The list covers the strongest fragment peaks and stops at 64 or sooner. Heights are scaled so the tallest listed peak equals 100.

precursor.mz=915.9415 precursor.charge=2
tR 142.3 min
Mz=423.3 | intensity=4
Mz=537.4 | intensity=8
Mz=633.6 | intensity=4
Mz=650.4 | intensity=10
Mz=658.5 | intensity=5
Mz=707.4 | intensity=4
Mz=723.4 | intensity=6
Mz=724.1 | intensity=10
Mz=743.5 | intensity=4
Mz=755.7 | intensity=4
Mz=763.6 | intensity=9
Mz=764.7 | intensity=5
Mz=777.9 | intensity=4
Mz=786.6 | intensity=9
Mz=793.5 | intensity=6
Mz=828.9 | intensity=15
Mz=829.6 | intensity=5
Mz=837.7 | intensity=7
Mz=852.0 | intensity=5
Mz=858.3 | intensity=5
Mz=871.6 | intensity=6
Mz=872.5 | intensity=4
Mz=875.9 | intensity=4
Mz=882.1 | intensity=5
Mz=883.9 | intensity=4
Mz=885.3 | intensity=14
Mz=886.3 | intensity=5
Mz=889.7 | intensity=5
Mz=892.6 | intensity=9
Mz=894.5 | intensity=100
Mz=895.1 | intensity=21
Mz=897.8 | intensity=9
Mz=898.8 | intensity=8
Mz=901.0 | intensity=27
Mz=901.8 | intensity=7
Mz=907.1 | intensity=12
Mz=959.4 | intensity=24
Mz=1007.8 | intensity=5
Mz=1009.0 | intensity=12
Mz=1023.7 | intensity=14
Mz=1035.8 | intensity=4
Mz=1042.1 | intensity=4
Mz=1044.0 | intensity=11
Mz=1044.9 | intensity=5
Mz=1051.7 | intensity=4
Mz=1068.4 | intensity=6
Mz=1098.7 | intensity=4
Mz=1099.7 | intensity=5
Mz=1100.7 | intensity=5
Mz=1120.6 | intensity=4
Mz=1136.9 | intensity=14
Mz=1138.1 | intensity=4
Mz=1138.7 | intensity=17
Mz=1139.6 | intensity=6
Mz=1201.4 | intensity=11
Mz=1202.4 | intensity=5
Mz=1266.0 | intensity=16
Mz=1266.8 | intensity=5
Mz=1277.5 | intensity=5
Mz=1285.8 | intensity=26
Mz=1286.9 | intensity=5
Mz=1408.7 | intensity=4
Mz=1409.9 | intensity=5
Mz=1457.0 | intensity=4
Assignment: (carb)-MAGDKFDMEILNYIK
Reliability: good
Modifications: carbamylation on the N-terminus
Monoisotopic mass: 1829.8692 Da
Cleavages seen: 11 of 14
Organism: Bacillus subtilis
Measured neutral mass: 1829.868 Da
Stretches of unproven order: G3-K5, I14-K15
Ion assignments:
Mz=423.3 | intensity=4 | id=y3
Mz=537.4 | intensity=8 | id=y4
Mz=633.6 | intensity=4 | id=?
Mz=650.4 | intensity=10 | id=y5
Mz=658.5 | intensity=5 | id=?
Mz=707.4 | intensity=4 | id=?
Mz=723.4 | intensity=6 | id=?
Mz=724.1 | intensity=10 | id=?
Mz=743.5 | intensity=4 | id=?
Mz=755.7 | intensity=4 | id=?
Mz=763.6 | intensity=9 | id=y6
Mz=764.7 | intensity=5 | id=y6 isotope
Mz=777.9 | intensity=4 | id=?
Mz=786.6 | intensity=9 | id=b13++
Mz=793.5 | intensity=6 | id=y13++
Mz=828.9 | intensity=15 | id=y14++
Mz=829.6 | intensity=5 | id=?
Mz=837.7 | intensity=7 | id=?
Mz=852.0 | intensity=5 | id=?
Mz=858.3 | intensity=5 | id=?
Mz=871.6 | intensity=6 | id=?
Mz=872.5 | intensity=4 | id=?
Mz=875.9 | intensity=4 | id=?
Mz=882.1 | intensity=5 | id=?
Mz=883.9 | intensity=4 | id=?
Mz=885.3 | intensity=14 | id=?
Mz=886.3 | intensity=5 | id=?
Mz=889.7 | intensity=5 | id=?
Mz=892.6 | intensity=9 | id=y7
Mz=894.5 | intensity=100 | id=?
Mz=895.1 | intensity=21 | id=?
Mz=897.8 | intensity=9 | id=?
Mz=898.8 | intensity=8 | id=?
Mz=901.0 | intensity=27 | id=?
Mz=901.8 | intensity=7 | id=?
Mz=907.1 | intensity=12 | id=precursor-H2O++
Mz=959.4 | intensity=24 | id=?
Mz=1007.8 | intensity=5 | id=?
Mz=1009.0 | intensity=12 | id=?
Mz=1023.7 | intensity=14 | id=y8
Mz=1035.8 | intensity=4 | id=?
Mz=1042.1 | intensity=4 | id=?
Mz=1044.0 | intensity=11 | id=?
Mz=1044.9 | intensity=5 | id=?
Mz=1051.7 | intensity=4 | id=?
Mz=1068.4 | intensity=6 | id=b9
Mz=1098.7 | intensity=4 | id=?
Mz=1099.7 | intensity=5 | id=?
Mz=1100.7 | intensity=5 | id=?
Mz=1120.6 | intensity=4 | id=y9-H2O
Mz=1136.9 | intensity=14 | id=?
Mz=1138.1 | intensity=4 | id=?
Mz=1138.7 | intensity=17 | id=y9
Mz=1139.6 | intensity=6 | id=y9 isotope
Mz=1201.4 | intensity=11 | id=?
Mz=1202.4 | intensity=5 | id=?
Mz=1266.0 | intensity=16 | id=?
Mz=1266.8 | intensity=5 | id=?
Mz=1277.5 | intensity=5 | id=?
Mz=1285.8 | intensity=26 | id=y10
Mz=1286.9 | intensity=5 | id=y10 isotope
Mz=1408.7 | intensity=4 | id=b12
Mz=1409.9 | intensity=5 | id=?
Mz=1457.0 | intensity=4 | id=?

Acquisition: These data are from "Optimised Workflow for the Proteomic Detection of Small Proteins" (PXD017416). Sample species: Bacillus subtilis subsp. subtilis str. 168. Conditions of this sample: strain: 168 trp+; material: cells; extract: Lys-C digest; method: LTQ Orbitrap Elite, CID. Fragmentation = CID. Fragment masses are of low resolution, good to about 0.5 m/z.